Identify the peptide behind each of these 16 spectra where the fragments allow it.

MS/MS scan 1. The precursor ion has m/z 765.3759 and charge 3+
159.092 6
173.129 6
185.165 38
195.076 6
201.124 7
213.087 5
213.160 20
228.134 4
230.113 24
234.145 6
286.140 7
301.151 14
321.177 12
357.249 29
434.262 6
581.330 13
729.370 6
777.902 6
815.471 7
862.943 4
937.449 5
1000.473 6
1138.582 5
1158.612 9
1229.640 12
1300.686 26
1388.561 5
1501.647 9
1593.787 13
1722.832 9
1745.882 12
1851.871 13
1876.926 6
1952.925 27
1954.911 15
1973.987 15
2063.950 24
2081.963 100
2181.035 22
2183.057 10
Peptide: no confident match

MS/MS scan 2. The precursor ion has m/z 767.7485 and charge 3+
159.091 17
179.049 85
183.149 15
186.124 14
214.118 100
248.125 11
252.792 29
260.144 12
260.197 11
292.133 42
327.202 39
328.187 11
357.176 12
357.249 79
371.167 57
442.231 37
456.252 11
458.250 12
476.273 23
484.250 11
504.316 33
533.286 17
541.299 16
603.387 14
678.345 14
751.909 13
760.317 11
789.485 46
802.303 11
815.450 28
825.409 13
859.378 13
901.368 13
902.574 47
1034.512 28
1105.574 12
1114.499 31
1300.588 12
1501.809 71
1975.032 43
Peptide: [Carbamyl]-GILDVMKPC[Carbamidomethyl]QDVLSVVFPIK
Match probability: 0.90
Modified residues: carbamylation on the N-terminus and carbamidomethylation on C9; Cleavages seen: 13 of 19; Organism: Nematostella vectensis
Ions assigned:
b2 214.12
y3 357.25
y13 1501.81
y8 902.57
y7 789.49
y17 1975.03
b3 327.20
b4 442.23
y4 504.32
y14++ 815.45
b5 541.30
a2 186.12
y5 603.39
b11 1300.59
internal MK 260.14
internal LDV 328.19
y2 260.20

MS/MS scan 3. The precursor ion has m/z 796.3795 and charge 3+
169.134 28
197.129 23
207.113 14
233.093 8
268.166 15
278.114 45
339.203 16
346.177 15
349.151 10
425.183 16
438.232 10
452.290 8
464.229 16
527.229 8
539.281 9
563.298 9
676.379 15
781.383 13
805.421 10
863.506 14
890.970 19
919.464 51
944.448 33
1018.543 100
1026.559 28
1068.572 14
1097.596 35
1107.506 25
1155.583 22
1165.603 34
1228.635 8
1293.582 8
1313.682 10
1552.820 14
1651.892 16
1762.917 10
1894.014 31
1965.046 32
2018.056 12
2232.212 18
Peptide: AYNLGTALSAMWYYNQTYQK as its M+1 isotope
Match probability: 0.90
Modified residues: none; Cleavages seen: 7 of 19; Organism: Nematostella vectensis
Ions assigned:
y7 944.45
y8 1107.51
a2 207.11
y6 781.38
y3 438.23
b3 349.15
y4 539.28
y9 1293.58

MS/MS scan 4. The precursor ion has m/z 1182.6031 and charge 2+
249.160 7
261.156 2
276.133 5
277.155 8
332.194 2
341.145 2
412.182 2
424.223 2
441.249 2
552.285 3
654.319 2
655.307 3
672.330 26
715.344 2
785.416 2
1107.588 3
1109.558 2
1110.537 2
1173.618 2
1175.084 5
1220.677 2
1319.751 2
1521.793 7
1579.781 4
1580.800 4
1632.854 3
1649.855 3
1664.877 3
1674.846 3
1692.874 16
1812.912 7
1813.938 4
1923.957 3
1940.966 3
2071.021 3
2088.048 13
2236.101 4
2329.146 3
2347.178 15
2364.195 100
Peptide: YIFQYQSDVIH[Carbamidomethyl]KIPNEANK
Match probability: 0.50
Other candidates: YIFQYQSDVIHK[Carbamidomethyl]IPNEANK, 0.25
The doubt is over which residue is modified.
Ions assigned for the first candidate:
precursor 2364.20
y6 672.33
b13 1692.87
y17 2088.05
b2 277.16
y13 1521.79
a2 249.16
y15 1812.91
internal FQ 276.13
b12 1579.78
y16 1940.97
y16-NH3 1923.96
a13 1664.88
y14 1649.86
y14-NH3 1632.85
b13-H2O 1674.85
y9 1107.59
y17-NH3 2071.02
b4 552.29
y6-NH3 655.31
y10 1220.68
y11 1319.75
y2 261.16
y3 332.19
b5 715.34
y6-H2O 654.32
precursor-H2O++ 1173.62
y7 785.42
b3 424.22
internal PNE 341.15
b18++ 1109.56
internal PNEA 412.18

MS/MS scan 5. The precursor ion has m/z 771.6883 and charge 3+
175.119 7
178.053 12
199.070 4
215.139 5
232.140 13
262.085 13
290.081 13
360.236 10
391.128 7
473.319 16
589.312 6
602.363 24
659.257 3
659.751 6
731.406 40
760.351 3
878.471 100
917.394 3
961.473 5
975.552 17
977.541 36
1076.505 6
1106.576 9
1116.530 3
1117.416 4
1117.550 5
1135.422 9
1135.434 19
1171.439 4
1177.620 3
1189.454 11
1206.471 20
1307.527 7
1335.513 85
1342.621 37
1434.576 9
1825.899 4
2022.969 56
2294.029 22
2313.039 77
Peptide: C[Carbamidomethyl]ETNTREEDAEVFEELKGR as its M+1 isotope
Match probability: 0.99
Modified residues: carbamidomethylation on C1; Cleavages seen: 13 of 18; Organism: Nematostella vectensis
Ions assigned:
y7 878.47
b11 1335.51
y17 2022.97
y6 731.41
y8 977.54
y5 602.36
b10 1206.47
b9 1135.43
y4 473.32
y2 232.14
b2 290.08
a2 262.09
b10-NH3 1189.45
y3 360.24
b12 1434.58
y9 1106.58
y1 175.12
b3 391.13
y18++ 1076.51
y10++ 589.31
b11-NH3++ 659.75
y16++ 961.47
b9-H2O 1117.42
b11-H2O++ 659.26
y10 1177.62

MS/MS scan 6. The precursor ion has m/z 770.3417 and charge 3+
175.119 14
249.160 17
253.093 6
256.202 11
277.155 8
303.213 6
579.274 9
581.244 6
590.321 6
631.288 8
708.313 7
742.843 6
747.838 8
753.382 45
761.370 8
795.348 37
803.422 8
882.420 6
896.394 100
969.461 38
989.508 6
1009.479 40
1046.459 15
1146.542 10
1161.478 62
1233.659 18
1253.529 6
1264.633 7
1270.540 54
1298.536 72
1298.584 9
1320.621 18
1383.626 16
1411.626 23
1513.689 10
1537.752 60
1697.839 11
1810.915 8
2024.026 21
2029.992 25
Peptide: WGVRDESTDDHLTSELC[Carbamidomethyl]MR as its M+2 isotope
Match probability: 0.90
Modified residues: carbamidomethylation on C17; Cleavages seen: 8 of 18
Ions assigned:
y7 896.39
b11 1298.54
b10 1161.48
a11 1270.54
y8 1009.48
y6 795.35
b12 1411.63
a12 1383.63
b9 1046.46
y1 175.12
y9 1146.54
y4 579.27
y10++ 631.29
b13-H2O++ 747.84
y5 708.31
b10++ 581.24
internal DH 253.09

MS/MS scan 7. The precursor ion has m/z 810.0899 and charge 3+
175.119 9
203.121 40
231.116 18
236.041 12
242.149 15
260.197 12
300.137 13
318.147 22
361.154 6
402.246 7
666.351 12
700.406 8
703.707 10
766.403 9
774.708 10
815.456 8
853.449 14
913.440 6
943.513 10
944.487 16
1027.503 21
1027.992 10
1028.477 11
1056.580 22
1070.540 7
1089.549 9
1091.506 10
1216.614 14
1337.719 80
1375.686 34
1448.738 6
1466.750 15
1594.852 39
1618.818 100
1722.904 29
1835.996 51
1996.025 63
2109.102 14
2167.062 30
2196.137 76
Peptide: MVSLC[Carbamidomethyl]LQKEPANRPDANELLK as its M+2 isotope
Match probability: 0.99
Modified residues: carbamidomethylation on C5; Cleavages seen: 10 of 20; Organism: Nematostella vectensis
Ions assigned:
y12 1337.72
y19 2196.14
y17 1996.03
y16 1836.00
a2 203.12
y14 1594.85
b19 2167.06
y15 1722.90
b3 318.15
b18++ 1027.50
b2 231.12
y13 1466.75
internal LQ 242.15
y18 2109.10
y15-NH3++ 853.45
b3-H2O 300.14
y2 260.20
y18+++ 703.71
b9 1089.55
y13-H2O 1448.74
internal SLC[Carbamidomethyl] 361.15

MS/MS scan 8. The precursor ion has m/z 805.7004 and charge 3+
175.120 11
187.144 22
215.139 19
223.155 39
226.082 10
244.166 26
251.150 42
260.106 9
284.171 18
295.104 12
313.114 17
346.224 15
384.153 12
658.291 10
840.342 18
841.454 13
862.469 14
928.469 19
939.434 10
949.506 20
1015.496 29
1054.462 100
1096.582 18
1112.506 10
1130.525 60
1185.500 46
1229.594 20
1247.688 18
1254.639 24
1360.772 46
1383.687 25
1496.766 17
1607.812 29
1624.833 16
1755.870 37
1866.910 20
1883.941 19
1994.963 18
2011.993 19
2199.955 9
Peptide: TLVGHGC[Carbamidomethyl]DVDMVDSSGNC[Carbamidomethyl]LLHK as its M+1 isotope
Match probability: 0.90
Modified residues: carbamidomethylation on C7 and carbamidomethylation on C18; Cleavages seen: 8 of 21
Ions assigned:
b10 1054.46
y10 1130.53
b11 1185.50
y9 1015.50
a2 187.14
y11 1229.59
y8 928.47
b2 215.14
y2 284.17
b9 939.43
y10-H2O 1112.51
y20 2199.96

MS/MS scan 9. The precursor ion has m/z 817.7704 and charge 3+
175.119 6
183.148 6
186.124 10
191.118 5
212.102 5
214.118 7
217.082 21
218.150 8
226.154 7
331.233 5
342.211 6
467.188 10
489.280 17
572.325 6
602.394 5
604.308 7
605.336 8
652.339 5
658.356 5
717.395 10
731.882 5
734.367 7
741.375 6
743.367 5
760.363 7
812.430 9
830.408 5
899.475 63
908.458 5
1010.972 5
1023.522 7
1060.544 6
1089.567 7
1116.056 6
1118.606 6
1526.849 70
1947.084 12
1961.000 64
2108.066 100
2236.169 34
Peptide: NVKFYPLGLC[Carbamidomethyl]DAIRNEEVLAK as its M+2 isotope
Match probability: 0.90
Modified residues: carbamidomethylation on C10; Cleavages seen: 6 of 20
Ions assigned:
y18 2108.07
y17 1961.00
y16++ 899.48
y19 2236.17
b4 489.28
a2 186.12
y2 218.15
b2 214.12
b3 342.21
y19++ 1118.61
b5 652.34
y3 331.23

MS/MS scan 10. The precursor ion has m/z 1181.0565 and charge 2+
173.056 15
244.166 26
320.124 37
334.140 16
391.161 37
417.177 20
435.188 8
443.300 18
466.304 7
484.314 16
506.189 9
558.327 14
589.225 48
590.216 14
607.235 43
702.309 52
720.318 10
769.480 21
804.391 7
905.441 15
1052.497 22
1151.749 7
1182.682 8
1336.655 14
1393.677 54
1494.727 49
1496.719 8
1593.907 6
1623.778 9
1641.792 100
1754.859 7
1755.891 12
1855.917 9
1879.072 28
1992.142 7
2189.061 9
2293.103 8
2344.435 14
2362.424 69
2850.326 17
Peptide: [Carbamyl]-EFADTIFTGGNIFTMDDAKPK
Match probability: 0.90
Modified residues: carbamylation on the N-terminus; Cleavages seen: 15 of 20
Ions assigned:
y15 1641.79
y13 1393.68
b6-H2O 702.31
y14 1494.73
b5-H2O 589.23
b5 607.24
b2 320.12
b3 391.16
y2 244.17
y9 1052.50
y4 443.30
internal FAD 334.14
b1 173.06
y8 905.44
y5 558.33
y12 1336.66
b6 720.32
b4 506.19
y15-H2O 1623.78
y20 2189.06
y17 1855.92
internal FADT 435.19
y7 804.39

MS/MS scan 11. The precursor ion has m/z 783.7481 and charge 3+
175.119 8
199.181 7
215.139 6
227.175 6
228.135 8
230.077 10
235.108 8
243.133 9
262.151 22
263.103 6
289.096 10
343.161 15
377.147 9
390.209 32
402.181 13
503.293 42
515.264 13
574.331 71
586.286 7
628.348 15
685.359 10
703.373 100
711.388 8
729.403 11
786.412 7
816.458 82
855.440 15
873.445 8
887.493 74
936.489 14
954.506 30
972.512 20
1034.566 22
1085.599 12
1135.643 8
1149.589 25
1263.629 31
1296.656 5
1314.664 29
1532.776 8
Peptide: ILC[Carbamidomethyl]QLTGSVINDFALEALQSR as its M+1 isotope
Match probability: 0.99
Modified residues: carbamidomethylation on C3; Cleavages seen: 17 of 20; Organism: Nematostella vectensis
Ions assigned:
y6 703.37
y7 816.46
y8 887.49
y5 574.33
y4 503.29
y3 390.21
y11 1263.63
b9-H2O 954.51
b12 1314.66
y10 1149.59
y2 262.15
y9 1034.57
b9 972.51
b5 628.35
internal IND 343.16
b8-H2O 855.44
internal LC[Carbamidomethyl]Q 402.18
b4 515.26
b10 1085.60
internal ND 230.08
internal C[Carbamidomethyl]Q 289.10
y6-H2O 685.36
internal LE 243.13
internal NDF 377.15
internal DF-CO 235.11
y1 175.12
internal IN 228.14
b6-H2O 711.39
b14 1532.78
b8 873.45
b7 786.41
a2 199.18
b2 227.18
internal LT 215.14
internal DF 263.10
b12-H2O 1296.66

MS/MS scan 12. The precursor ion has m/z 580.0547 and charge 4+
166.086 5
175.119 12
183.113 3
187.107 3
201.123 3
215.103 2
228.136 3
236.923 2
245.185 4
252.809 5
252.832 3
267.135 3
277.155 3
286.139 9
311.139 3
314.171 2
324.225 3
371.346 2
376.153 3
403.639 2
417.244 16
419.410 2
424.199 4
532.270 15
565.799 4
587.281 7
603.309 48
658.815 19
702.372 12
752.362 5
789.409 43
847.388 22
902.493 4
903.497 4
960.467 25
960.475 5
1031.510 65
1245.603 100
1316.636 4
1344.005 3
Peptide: C[Pyro-carbamidomethyl]HRPLAEIAVDAVLSVADLER
Match probability: 0.65
Ions assigned:
b11 1245.60
b9 1031.51
y5 603.31
y7 789.41
b7 847.39
b12++ 658.82
y3 417.24
y4 532.27
y6 702.37
y1 175.12
internal AVD 286.14
b8 960.48
y8 13C 903.50
y8 902.49
b10++ 565.80
b7++ 424.20
b12 1316.64
internal LS-H2O 183.11
internal SV 187.11
internal LS 201.12
internal VD 215.10
internal LAE 314.17

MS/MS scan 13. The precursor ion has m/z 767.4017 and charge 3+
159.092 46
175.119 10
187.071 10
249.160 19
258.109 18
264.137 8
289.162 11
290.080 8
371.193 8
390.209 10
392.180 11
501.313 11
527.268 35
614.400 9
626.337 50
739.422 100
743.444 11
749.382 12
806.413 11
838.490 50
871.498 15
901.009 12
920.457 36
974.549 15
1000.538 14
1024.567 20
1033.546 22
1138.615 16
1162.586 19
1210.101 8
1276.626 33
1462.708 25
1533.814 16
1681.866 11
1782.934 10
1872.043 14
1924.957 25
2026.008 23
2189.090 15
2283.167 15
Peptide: [Carbamyl]-GAPLHSTVNLENWVIVHTNR
Match probability: 0.65
Ions assigned:
y6 739.42
y5 626.34
y7 838.49
imm. W 159.09
b9 920.46
y4 527.27
b12 1276.63
b13 1462.71
b10 1033.55
y8 1024.57
b11 1162.59
y9 1138.62
b8 806.41
y2 289.16
y3 390.21
y1 175.12
y4++ 264.14

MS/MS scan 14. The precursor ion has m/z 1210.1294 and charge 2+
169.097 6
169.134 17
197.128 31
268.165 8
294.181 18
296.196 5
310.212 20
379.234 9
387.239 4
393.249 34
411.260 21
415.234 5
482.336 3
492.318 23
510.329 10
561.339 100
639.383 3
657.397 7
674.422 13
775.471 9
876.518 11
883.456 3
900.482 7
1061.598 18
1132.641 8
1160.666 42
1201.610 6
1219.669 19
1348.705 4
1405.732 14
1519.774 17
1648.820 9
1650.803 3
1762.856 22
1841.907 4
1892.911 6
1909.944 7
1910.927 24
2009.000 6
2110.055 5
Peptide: PVITVFNENGESAGQTTLPAVFK
Match probability: 0.99
Modified residues: none; Cleavages seen: 18 of 22; Organism: Nematostella vectensis
Ions assigned:
y5 561.34
y3 393.25
b2 197.13
b5-H2O 492.32
y17 1762.86
b4 411.26
b3 310.21
y12 1219.67
y10 1061.60
y2 294.18
y15 1519.77
a2 169.13
y14 1405.73
y6 674.42
y8 876.52
b5 510.33
y7 775.47
y16 1648.82
y11 1132.64
internal PAV 268.17
y18 1909.94
b8 900.48
b6 657.40
internal PA 169.10
y18-NH3 1892.91
y19 2009.00
precursor-NH3++ 1201.61
y20 2110.06
internal PAVF 415.23
y13 1348.71
b6-H2O 639.38
b8-NH3 883.46
a5 482.34

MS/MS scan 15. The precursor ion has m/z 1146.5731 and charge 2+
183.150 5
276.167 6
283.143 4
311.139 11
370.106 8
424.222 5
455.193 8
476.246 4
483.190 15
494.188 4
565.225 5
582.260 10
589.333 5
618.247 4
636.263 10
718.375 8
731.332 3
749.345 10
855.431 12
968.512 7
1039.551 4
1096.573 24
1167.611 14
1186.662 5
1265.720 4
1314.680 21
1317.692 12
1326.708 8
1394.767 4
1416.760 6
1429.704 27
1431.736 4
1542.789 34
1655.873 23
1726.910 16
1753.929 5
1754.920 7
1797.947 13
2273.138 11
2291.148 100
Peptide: GSDYAAALLDFAGALHELAETR as its M+1 isotope
Match probability: 0.99
Modified residues: none; Cleavages seen: 15 of 21; Organism: Nematostella vectensis
Ions assigned:
y14 1542.79
y13 1429.70
y10 1096.57
y15 1655.87
y12 1314.68
y16 1726.91
y11 1167.61
y17 1797.95
y7 855.43
b7 636.26
b8 749.35
y6 718.38
y8 968.51
y2 276.17
b6 565.23
y5 589.33
y9 1039.55
b7-H2O 618.25
y4 476.25
b5 494.19
b8-H2O 731.33

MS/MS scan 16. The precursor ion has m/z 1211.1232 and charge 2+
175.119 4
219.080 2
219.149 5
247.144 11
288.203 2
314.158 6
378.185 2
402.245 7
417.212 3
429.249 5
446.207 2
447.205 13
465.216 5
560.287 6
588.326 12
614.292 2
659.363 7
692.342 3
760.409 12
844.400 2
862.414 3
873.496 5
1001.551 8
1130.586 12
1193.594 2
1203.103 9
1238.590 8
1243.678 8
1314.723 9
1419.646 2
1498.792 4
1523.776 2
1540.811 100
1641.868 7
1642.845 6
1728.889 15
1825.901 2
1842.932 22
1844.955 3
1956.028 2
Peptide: FVMSINSTPEALEQLTAWNLR as its M+1 isotope
Match probability: 0.99
Modified residues: none; Cleavages seen: 18 of 20
Ions assigned:
y13 1540.81
y16 1842.93
y15 1728.89
b4-H2O 447.21
y4 588.33
y6 760.41
y9 1130.59
b2 247.14
y11 1314.72
y10 1243.68
y8 1001.55
y3 402.25
y14 1641.87
y5 659.36
b5-H2O 560.29
y7 873.50
a2 219.15
b4 465.22
y1 175.12
b6 692.34
b8-H2O 862.41
b3 378.19
y16-NH3 1825.90
y2 288.20
y17 1956.03
internal MS 219.08
internal MSIN 446.21
y13-NH3 1523.78

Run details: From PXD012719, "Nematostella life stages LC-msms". Sample: Nematostella vectensis. Digested with trypsin. Instrument used: Q Exactive. The software merged each recognised isotope cluster into one peak at charge 1.